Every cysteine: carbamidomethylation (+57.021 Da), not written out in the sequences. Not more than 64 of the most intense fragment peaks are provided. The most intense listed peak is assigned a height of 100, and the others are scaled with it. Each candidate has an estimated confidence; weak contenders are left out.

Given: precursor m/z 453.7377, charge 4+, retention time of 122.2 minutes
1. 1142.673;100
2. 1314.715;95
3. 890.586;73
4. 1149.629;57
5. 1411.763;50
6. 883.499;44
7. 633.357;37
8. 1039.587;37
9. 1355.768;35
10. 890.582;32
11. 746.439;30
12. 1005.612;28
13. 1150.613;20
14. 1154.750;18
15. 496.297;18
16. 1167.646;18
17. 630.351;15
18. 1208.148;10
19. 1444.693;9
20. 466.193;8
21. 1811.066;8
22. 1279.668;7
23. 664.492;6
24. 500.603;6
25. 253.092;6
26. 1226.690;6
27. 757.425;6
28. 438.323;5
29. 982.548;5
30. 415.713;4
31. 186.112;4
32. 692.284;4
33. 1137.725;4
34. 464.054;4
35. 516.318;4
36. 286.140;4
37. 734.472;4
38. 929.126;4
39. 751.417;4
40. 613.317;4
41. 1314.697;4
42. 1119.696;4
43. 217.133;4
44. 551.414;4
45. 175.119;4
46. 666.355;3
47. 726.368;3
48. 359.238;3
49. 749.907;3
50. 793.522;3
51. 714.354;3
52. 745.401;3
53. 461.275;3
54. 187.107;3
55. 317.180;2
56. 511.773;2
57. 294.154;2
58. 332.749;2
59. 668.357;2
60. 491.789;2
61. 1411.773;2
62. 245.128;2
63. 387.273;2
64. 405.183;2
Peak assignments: 175.119 [y1 +R], 359.238 [y3 +IA], 496.297 [y4 +H], 633.357 [y5 +H], 317.180 [y5++], 746.439 [y6 +L], 883.499 [y7 +H], 491.789 [y8++ +V], 1039.587 [y9 +G], 1167.646 [y10 +Q], 1314.715 [y11 +F], 1411.773 [y12 +P], 749.907 [y13++ +S], 1150.613 [y10-NH3], 286.140 [a3], 294.154 [GVH internal]
Peptide call: [Acetyl]-GDVSPFQGVHLHHIAR (prob. 0.99)
Elemental formula: C81H122N26O22
Mass error: -0.6 ppm
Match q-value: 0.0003
Species: Physcomitrium patens
Stretches of unproven order: G1-V3, I14-A15

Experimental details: The sample was obtained from Physcomitrium patens. Protease for the digest: trypsin. Instrument: LTQ Orbitrap Velos.